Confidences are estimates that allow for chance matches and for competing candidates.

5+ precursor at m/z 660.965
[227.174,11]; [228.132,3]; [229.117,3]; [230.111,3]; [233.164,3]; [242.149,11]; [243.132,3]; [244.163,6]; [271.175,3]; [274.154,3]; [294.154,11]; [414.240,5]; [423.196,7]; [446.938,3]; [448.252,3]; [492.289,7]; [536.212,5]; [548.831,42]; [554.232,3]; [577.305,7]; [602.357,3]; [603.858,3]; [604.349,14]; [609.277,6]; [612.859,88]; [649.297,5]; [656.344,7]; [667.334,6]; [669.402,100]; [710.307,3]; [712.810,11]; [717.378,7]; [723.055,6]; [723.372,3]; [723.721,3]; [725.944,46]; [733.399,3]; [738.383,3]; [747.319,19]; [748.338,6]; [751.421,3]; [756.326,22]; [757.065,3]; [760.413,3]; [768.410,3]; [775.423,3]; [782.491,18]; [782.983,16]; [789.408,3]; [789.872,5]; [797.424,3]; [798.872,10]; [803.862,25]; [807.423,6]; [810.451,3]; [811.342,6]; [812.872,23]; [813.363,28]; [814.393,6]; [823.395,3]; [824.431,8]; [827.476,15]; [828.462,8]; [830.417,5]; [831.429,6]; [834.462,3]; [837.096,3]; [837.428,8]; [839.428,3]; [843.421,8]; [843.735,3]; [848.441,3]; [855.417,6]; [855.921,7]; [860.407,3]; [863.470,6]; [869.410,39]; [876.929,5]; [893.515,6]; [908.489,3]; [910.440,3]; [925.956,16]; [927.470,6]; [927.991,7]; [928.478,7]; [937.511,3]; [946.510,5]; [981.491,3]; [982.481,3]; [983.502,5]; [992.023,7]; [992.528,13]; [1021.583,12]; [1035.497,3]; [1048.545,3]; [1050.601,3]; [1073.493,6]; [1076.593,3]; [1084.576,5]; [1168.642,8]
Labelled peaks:
* 602.36 = y5
* 827.48 = y7 +PQ
* 414.24 = y7++
* 492.29 = y8++ +R
* 548.83 = y9++ +L
* 612.86 = y10++ +Q
* 669.40 = y11++ +L
* 725.94 = y12++ +L
* 782.49 = y13++ +L
* 294.15 = b3 +GHV
* 423.20 = b4 +E
* 609.28 = b5 +W
* 811.34 = b7 +SD
* 712.81 = b12++
* 756.33 = b13++ +S
* 812.87 = b14++ +L
* 869.41 = b15++ +L
* 925.96 = b16++ +L
* 982.48 = b17++ +L
* 271.18 = y2-NH3
* 810.45 = y7-NH3
* 603.86 = y10-H2O++
* 604.35 = y10-NH3++
* 747.32 = b13-H2O++
* 803.86 = b14-H2O++
* 860.41 = b15-H2O++
* 227.17 = LL internal
* 229.12 = VE internal
* 242.15 = LQ internal
* 536.21 = WSDF internal
Peptide call: GHVEWSDFLSHESLLLLLQLRPQNSLLR
Match confidence: confident
Mods: none
Calculated mass: 3299.7779 Da
Neutral mass: 3299.789 Da

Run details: Sample source (organism): Mus musculus. Experimental condition: genotype: wild type. Protein cleavage by trypsin. MS instrument: Q Exactive Plus | fragmentation: HCD.